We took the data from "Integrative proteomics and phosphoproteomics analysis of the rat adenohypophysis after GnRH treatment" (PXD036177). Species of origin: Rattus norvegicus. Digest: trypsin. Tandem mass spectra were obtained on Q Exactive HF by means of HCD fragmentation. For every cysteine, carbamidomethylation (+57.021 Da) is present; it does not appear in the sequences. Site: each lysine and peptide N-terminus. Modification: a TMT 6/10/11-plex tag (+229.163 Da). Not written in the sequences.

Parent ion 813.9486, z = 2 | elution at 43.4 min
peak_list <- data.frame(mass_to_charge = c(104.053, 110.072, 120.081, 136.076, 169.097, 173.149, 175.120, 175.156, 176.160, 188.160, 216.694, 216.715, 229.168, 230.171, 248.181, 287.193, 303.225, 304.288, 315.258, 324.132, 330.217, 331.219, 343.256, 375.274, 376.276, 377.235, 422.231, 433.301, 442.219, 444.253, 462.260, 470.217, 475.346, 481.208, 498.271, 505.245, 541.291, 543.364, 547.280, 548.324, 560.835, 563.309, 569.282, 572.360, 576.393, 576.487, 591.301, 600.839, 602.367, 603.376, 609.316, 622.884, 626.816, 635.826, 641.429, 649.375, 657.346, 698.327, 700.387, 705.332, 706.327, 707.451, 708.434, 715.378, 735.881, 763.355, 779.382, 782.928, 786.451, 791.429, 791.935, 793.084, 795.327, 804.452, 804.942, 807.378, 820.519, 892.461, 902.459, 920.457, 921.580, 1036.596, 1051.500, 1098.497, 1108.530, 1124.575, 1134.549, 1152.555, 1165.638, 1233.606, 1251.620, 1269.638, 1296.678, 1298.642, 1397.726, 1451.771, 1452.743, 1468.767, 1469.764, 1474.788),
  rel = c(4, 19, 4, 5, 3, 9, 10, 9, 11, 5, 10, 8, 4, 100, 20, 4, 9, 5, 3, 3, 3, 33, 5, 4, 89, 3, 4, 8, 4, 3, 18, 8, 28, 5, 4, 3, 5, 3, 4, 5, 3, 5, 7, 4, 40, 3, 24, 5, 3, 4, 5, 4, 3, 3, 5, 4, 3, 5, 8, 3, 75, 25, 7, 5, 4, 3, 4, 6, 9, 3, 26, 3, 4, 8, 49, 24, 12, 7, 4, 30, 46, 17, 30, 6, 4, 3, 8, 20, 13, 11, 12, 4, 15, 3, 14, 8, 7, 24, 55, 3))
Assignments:
230.171  cleaved tag
376.276  y1
706.327  b4
804.942  prec-H2O++
576.393  y3
331.219  b1
920.457  b6
1051.500  b7
475.346  y2
591.301  b3
807.378  b5
1152.555  b8
462.260  b2
1036.596  y7
1296.678  y9
1165.638  y8
820.519  y5
1251.620  b9
1233.606  b9-H2O
303.225  a1
1134.549  b8-H2O
563.309  a3
902.459  b6-H2O
779.382  a5
104.053  imm. M
444.253  b2-H2O
Candidate peptides:
* TMEDTLMTVK (confident)
Precursor error: +3.2 ppm | Matched intensity: 55% | Backbone bonds with an ion: 9 of 9 | Protein match: Arfaptin-2 (Arfip2, Q6AY65) | Stretches of unproven order: none